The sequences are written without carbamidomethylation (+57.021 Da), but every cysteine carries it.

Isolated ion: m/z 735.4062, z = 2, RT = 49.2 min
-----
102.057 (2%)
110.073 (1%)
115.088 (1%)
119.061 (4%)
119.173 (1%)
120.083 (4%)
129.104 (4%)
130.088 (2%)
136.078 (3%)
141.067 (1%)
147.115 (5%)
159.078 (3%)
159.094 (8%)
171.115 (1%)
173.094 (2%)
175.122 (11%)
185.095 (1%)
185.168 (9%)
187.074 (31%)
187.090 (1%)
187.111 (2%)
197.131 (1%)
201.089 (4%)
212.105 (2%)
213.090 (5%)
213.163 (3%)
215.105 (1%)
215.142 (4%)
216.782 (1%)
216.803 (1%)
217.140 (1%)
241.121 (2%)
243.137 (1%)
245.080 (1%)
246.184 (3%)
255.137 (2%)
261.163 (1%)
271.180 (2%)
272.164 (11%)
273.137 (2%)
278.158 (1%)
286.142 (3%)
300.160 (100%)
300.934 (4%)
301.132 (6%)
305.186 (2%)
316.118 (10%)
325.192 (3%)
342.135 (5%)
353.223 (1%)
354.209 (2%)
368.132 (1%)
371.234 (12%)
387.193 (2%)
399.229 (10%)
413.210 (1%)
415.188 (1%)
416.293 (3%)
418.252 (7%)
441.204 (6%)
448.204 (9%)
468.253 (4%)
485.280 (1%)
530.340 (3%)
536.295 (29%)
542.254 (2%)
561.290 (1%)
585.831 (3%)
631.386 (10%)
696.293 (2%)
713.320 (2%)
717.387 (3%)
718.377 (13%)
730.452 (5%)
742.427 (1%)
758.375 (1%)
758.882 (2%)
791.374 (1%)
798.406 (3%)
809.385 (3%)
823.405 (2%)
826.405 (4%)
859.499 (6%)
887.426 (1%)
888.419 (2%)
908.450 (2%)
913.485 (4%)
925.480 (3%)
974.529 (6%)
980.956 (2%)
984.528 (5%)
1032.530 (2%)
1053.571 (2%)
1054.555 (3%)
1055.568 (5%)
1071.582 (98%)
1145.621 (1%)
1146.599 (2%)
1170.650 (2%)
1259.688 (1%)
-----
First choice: GELVPDEVTNGIVK (prob. 99%)
Mass error: +14.0 ppm; Matched intensity: 68%; Bond coverage: 11 of 13; Taxon: Carnobacterium divergens; Precursor neutral mass: 1468.798 Da
Explained peaks: 102.057 (immonium E); 129.104 (y(1)-H2O); 130.088 (y(1)-NH3); 147.115 (y(1)); 159.078 (a(2)); 171.115 (int(GI)); 185.095 (int(PD-CO)); 185.168 (int(LV-CO)); 187.074 (b(2)); 197.131 (int(VP)); 213.090 (int(PD)); 213.163 (int(LV)); 215.142 (int(EL-CO)); 243.137 (int(EL)); 245.080 (int(DE)); 246.184 (y(2)); 272.164 (a(3)); 300.160 (b(3)); 342.135 (int(PDE)); 371.234 (a(4)); 399.229 (b(4)); 416.293 (y(4)); 441.204 (int(VPDE)); 530.340 (y(5)); 536.295 (y(10)++); 542.254 (int(PDEVT)); 585.831 (y(11)++); 631.386 (y(6)); 730.452 (y(7)); 859.499 (y(8)); 974.529 (y(9)); 1053.571 (y(10)-H2O); 1054.555 (y(10)-NH3); 1071.582 (y(10)); 1170.650 (y(11))

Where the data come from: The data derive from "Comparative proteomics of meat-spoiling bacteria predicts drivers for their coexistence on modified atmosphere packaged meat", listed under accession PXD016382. Conditions of this sample: material: bacterial cells; medium: meat simulation medium; time: exponential growth phase. The protein sample was treated with trypsin for digestion. These are HCD spectra acquired on Q Exactive HF-X.